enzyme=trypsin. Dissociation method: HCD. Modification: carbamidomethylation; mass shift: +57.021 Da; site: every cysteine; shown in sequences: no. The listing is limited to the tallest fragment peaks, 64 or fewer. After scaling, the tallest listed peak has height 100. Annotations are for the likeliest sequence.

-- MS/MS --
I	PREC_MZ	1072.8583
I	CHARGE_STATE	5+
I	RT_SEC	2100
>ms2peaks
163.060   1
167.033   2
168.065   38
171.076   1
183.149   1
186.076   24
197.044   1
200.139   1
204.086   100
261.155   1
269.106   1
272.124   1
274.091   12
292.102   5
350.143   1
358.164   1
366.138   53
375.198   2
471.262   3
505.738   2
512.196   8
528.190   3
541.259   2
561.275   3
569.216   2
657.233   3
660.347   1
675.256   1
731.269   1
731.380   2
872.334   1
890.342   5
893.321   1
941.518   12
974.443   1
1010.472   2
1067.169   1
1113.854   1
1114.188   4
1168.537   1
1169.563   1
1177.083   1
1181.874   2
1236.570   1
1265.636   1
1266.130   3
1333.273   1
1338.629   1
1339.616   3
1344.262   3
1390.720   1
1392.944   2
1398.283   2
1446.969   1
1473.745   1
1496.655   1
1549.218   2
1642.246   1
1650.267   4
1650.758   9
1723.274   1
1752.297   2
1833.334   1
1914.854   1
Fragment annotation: 168.065 oxonium HexNAc-2H2O, 186.076 oxonium HexNAc-H2O, 204.086 oxonium HexNAc, 261.155 y3, 269.106 b2, 274.091 oxonium NeuAc-H2O, 292.102 oxonium NeuAc, 366.138 oxonium HexHexNAc, 375.198 y4, 471.262 y9^2, 512.196 oxonium HexHexNAcFuc, 528.190 oxonium Hex2HexNAc, 561.275 y5, 657.233 oxonium HexHexNAcNeuAc, 660.347 y6, 675.256 b5, 731.380 y7, 872.334 b7-H2O, 890.342 b7, 941.518 y9, 1473.745 y14, 1650.267 Y1^2, 1650.758 Y1^2 M+1, 1723.274 Y1+Fuc^2
Potential peptides:
- MHYDQSQPPYYN[+2262.8143]VTAM[+15.9949]NVPIAVWNGGK via the M+1 peak [0.90]
Calculated monoisotopic mass: 5358.2413 Da
Matched intensity: 83%
Bonds covered: 10 of 26
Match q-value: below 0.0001